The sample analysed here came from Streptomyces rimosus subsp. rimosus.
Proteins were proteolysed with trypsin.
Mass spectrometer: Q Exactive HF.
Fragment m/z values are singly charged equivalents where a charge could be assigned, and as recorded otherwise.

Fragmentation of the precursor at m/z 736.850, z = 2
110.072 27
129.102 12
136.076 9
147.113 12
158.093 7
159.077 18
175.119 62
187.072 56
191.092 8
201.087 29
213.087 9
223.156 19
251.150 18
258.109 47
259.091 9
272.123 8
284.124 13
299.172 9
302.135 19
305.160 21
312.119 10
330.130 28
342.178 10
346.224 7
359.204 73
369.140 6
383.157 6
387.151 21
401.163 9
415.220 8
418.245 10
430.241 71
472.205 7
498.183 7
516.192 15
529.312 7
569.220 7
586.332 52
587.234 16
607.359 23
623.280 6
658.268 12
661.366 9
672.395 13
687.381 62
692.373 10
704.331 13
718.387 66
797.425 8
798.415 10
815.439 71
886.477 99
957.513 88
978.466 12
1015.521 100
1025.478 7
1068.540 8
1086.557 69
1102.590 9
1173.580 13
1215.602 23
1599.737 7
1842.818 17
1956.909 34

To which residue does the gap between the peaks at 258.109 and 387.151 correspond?
Gap: 129.042 | Match: glutamate (E) | Residue mass: 129.043

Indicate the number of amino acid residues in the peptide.
It has 15 residues.

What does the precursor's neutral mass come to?
Using (m/z − 1.00728) × 2, the mass is 1471.685 Da.

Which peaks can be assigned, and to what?
175.119 y1; 359.204 y3; 430.241 y4; 529.312 y5; 586.332 y6; 687.381 y7; 815.439 y8; 886.477 y9; 957.513 y10; 1086.557 y11; 1215.602 y12; 187.072 b2; 258.109 b3; 387.151 b4; 516.192 b5; 587.234 b6; 658.268 b7; 158.093 y1-NH3; 342.178 y3-NH3; 797.425 y8-H2O; 798.415 y8-NH3; 1068.540 y11-H2O; 369.140 b4-H2O; 498.183 b5-H2O; 569.220 b6-H2O; 159.077 a2; 201.087 internal AE; 259.091 internal EE; 272.123 internal AAE; 312.119 internal AEE-H2O; 330.130 internal AEE

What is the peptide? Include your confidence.
DAAEEAAQTGVAPSR
Estimated probability: 0.99
Also possible: none

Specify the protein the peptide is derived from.
histidine kinase (rcsC, A0ABY3YXY5), residues 1635 to 1649.